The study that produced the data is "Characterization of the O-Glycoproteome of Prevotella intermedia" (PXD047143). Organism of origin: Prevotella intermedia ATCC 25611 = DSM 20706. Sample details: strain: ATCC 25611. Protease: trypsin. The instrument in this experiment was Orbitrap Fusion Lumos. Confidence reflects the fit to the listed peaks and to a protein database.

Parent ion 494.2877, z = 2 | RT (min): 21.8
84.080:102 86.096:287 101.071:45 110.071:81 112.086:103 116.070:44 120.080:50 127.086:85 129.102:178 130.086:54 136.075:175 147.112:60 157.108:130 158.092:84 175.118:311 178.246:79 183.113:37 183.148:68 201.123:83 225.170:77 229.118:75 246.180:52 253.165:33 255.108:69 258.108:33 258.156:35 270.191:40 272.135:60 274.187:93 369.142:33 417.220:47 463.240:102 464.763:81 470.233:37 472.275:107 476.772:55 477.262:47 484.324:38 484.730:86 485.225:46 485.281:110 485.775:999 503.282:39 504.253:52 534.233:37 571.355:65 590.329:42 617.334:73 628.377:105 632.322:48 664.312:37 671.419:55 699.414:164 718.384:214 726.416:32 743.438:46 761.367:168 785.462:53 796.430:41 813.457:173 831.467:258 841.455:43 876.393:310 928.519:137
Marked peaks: y1 +R at 175.118, y4 +GAN at 417.220, y5 +S at 504.253, y6 +L at 617.334, y7 +T at 718.384, y8 +I at 831.467, b2 +RI at 270.191, b4 +TL at 484.324, b5 +S at 571.355, b6 +G at 628.377, b7 +A at 699.414, b8 +N at 813.457, y1-H2O at 157.108, y1-NH3 at 158.092, y2-NH3 at 272.135, b2-NH3 at 253.165, b8-NH3 at 796.430, a7 at 671.419, a8 at 785.462, parent-H2O^2+ at 485.281, parent-NH3^2+ at 485.775, internal LS-H2O at 183.113, internal LS at 201.123, Imm-L/I at 86.096, Imm-R-NH3 at 112.086
Peptide: RITLSGANR (almost certain)
Modifications: none | Error: -1.3 ppm | Matched intensity: 55% | Bonds covered: 8 of 8 | Precursor neutral mass: 986.561 Da | Residues the ladder does not order: none